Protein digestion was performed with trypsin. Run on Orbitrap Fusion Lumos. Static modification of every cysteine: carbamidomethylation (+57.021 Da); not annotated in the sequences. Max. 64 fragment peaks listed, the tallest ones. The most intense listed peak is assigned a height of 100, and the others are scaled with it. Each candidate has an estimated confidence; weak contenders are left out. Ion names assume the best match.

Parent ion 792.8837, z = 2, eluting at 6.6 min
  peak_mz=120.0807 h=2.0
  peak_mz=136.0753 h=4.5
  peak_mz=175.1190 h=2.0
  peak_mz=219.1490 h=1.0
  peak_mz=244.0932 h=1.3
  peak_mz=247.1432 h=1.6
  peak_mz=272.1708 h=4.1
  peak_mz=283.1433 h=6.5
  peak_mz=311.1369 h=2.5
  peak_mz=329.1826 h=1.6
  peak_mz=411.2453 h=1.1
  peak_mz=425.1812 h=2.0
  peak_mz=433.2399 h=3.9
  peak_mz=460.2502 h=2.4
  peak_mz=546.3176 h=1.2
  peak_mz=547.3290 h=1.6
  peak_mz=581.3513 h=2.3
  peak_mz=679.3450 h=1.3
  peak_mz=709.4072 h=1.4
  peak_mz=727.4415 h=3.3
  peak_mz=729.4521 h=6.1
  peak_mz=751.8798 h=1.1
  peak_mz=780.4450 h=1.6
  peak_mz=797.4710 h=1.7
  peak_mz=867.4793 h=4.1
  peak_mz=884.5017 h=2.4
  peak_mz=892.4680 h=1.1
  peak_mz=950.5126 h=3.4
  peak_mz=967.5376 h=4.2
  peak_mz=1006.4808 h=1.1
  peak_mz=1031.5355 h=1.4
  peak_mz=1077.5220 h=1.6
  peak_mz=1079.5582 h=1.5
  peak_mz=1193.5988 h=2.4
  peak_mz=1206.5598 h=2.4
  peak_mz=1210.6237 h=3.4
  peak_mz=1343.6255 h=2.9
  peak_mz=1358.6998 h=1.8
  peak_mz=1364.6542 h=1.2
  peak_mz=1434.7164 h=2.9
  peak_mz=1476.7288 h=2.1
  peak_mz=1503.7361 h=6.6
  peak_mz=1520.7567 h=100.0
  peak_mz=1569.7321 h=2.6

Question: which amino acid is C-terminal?
It is arginine (R).

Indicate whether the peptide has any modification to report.
Yes, specifically oxidation on M5.

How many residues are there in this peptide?
Residues: 13.

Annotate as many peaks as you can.
y1 = 175.12, y2 = 272.17, y7 = 797.47, y8 = 884.50, y9 = 1031.54, b2 = 311.14, b3 = 425.18, y3-NH3 = 411.25, y5-NH3 = 581.35, y6-NH3 = 709.41, y7-NH3 = 780.45, y8-NH3 = 867.48, y9-CH4SO = 967.54, y11-CH4SO = 1210.62, a2 = 283.14, immonium F = 120.08, immonium Y = 136.08

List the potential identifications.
{"YFNEM(ox)SAQGLRPR": 0.99}

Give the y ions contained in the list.
y1, y2, y7, y8 and y9.

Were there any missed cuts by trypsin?
There are none.

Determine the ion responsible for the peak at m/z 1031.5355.
The annotation at m/z 1031.5355 is y9, which stands for the last 9 residues (MSAQGLRPR), charge 1+.